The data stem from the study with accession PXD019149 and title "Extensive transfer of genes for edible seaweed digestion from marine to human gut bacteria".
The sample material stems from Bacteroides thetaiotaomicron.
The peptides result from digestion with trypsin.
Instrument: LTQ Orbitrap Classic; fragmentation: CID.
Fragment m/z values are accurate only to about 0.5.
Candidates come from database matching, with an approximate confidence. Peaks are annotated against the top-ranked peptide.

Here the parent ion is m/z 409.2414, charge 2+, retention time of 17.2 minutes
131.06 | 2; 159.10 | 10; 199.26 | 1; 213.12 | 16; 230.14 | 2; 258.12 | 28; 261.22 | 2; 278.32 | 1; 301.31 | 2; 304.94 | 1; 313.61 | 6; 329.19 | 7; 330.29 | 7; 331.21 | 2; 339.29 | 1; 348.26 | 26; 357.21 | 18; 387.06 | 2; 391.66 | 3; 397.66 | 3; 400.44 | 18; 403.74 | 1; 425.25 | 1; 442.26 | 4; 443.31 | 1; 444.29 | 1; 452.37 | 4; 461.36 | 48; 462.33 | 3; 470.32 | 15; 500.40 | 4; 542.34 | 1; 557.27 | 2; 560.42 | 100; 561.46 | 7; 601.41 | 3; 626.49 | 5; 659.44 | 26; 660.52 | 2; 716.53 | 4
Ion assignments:
m/z 261.22: y(2) +NK
m/z 348.26: y(3) +S
m/z 461.36: y(4) +L
m/z 560.42: y(5) +V
m/z 659.44: y(6) +V
m/z 716.53: y(7) +G
m/z 159.10: b(2) +TG
m/z 258.12: b(3) +V
m/z 357.21: b(4) +V
m/z 470.32: b(5) +L
m/z 557.27: b(6) +S
m/z 452.37: b(5)-18
m/z 131.06: a(2)
m/z 230.14: a(3)
m/z 329.19: a(4)
m/z 442.26: a(5)
m/z 400.44: precursor-18^2
m/z 462.33: y(4)+i
m/z 561.46: y(5)+i
m/z 660.52: y(6)+i
Best hit: TGVVLSNK
Estimated probability: 99%
Monoisotopic mass: 816.4705 Da | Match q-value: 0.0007 | From protein: Small ribosomal subunit protein uS17A (rpsQ1, Q8A485) | Species: Bacteroides thetaiotaomicron | Neutral mass: 816.468 Da